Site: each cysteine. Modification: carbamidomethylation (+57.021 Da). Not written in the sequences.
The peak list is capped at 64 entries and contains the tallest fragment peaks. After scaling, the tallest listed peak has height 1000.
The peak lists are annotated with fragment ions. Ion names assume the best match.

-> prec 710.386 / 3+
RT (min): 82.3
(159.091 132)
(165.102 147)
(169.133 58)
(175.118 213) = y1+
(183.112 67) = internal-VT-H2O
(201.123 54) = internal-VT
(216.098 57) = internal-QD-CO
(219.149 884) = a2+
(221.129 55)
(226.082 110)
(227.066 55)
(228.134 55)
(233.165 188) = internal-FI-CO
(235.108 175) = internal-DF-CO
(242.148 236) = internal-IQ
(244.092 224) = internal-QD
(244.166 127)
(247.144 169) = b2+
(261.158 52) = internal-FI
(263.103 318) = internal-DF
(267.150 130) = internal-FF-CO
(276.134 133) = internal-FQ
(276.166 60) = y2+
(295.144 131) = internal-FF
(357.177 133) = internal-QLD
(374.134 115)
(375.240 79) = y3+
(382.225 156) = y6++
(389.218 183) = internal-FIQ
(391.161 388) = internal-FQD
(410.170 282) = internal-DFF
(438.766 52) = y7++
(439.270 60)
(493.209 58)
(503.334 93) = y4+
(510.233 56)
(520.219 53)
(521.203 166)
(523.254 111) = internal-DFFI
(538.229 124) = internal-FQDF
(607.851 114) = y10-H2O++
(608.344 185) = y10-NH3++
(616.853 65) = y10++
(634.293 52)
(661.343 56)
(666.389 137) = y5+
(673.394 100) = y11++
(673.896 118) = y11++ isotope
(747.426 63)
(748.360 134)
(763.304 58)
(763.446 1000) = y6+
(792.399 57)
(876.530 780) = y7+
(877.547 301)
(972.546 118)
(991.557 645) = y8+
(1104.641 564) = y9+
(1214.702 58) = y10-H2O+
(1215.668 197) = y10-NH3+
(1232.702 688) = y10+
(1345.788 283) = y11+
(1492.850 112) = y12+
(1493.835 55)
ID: VFQDFFIQLDLPYKVTR
ID confidence: 99%
Competing matches: none found
Modified residues: none | Elemental formula: C103H153N23O26 | Calculated monoisotopic mass: 2128.1357 Da | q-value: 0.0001 | Neutral mass: 2128.136 Da | Residues the ladder does not order: V1-F2, Q3-F5

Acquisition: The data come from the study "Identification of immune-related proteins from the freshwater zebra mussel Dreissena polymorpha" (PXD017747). Source organism: Dreissena polymorpha. The protease used was trypsin. Instrument used: Q Exactive HF.